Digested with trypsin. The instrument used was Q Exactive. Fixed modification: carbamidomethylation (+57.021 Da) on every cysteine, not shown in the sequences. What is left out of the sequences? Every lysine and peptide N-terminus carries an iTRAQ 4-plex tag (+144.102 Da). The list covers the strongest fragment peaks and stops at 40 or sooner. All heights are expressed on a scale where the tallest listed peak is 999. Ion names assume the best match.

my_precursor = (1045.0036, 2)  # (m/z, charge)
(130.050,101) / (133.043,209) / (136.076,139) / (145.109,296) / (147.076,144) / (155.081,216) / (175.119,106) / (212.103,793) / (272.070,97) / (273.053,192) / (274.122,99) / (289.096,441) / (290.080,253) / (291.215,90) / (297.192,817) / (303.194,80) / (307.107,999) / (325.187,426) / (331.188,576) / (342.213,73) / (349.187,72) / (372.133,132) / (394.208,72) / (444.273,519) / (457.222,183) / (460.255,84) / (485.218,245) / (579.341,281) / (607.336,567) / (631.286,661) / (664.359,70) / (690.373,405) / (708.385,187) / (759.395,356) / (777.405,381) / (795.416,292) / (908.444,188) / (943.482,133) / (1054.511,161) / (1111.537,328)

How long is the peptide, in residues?
17 residues long.

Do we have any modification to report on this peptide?
None.

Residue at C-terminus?
Glutamine, i.e. Q.

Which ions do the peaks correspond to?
[(307.107, "y(2)+"), (212.103, "internal PGG"), (631.286, "y(6)+"), (331.188, "b(1)+"), (607.336, "b(3)+"), (444.273, "b(2)+"), (289.096, "y(2)-H2O+"), (325.187, "internal PGGI"), (690.373, "b(4)-H2O+"), (777.405, "b(5)-H2O+"), (1111.537, "b(8)+"), (145.109, "whole tag"), (795.416, "b(5)+"), (579.341, "a(3)+"), (290.080, "y(2)-NH3+"), (485.218, "internal PGGIC"), (155.081, "internal PG"), (133.043, "imm. C(cam)"), (908.444, "b(6)-H2O+"), (708.385, "b(4)+"), (1054.511, "b(7)+"), (147.076, "y(1)+"), (136.076, "imm. Y"), (130.050, "y(1)-NH3+"), (274.122, "internal IC"), (303.194, "a(1)+")]

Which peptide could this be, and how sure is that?
WLYTSMQGIAYPGGICQ (99%)

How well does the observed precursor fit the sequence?
The theoretical value, m/z 1045.0038, yields a relative error of -0.2 ppm.

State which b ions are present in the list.
b1, b2, b3, b4, b5, b7 and b8.